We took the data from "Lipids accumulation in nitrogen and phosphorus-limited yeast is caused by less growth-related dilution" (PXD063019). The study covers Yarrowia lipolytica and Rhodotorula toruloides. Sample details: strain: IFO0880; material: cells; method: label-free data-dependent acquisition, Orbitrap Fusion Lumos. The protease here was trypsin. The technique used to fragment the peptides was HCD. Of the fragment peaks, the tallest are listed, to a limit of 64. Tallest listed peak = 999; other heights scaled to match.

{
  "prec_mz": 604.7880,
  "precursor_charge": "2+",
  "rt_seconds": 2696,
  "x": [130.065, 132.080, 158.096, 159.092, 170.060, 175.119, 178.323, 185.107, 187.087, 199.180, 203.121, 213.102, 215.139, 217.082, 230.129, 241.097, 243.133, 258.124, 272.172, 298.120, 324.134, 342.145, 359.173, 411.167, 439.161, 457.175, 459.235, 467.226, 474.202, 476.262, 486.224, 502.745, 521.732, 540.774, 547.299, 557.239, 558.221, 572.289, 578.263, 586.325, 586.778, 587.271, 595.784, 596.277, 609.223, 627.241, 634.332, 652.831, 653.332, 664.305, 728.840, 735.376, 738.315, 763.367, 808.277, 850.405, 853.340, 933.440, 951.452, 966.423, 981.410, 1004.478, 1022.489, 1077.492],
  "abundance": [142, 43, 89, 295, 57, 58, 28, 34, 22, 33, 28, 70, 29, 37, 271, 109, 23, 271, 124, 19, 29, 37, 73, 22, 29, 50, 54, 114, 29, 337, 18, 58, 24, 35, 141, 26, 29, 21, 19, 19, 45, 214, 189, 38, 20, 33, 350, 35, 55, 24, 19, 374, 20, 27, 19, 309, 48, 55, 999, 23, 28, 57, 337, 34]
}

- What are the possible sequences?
  1. WATDTSAPGFR	99%

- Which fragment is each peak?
  y1 175.119; y4 476.262; y5 547.299; y6 634.332; y7 735.376; y8 850.405; y9 951.452; y10 1022.489; b2 258.124; b3 359.173; b4 474.202; y4-NH3 459.235; y9-H2O 933.440; y9-H2O^2+ 467.226; y10-H2O 1004.478; y10-H2O^2+ 502.745; b5-H2O 557.239; a2 230.129; prec-H2O^2+ 595.784; prec-NH3^2+ 596.277; internal TD 217.082; imm. W 159.092

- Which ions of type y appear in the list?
  y1, y4, y5, y6, y7, y8, y9 and y10.

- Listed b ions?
  b2, b3 and b4.

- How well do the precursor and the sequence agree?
  The deviation from the calculated m/z of 604.7884 is -0.6 ppm.

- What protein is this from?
  RHTO0S04e03378g1_1 (RHTO0S_04e03378g, A0A061ANY5, Rhodotorula toruloides), residues 21 to 31 (shared; other genes: 2).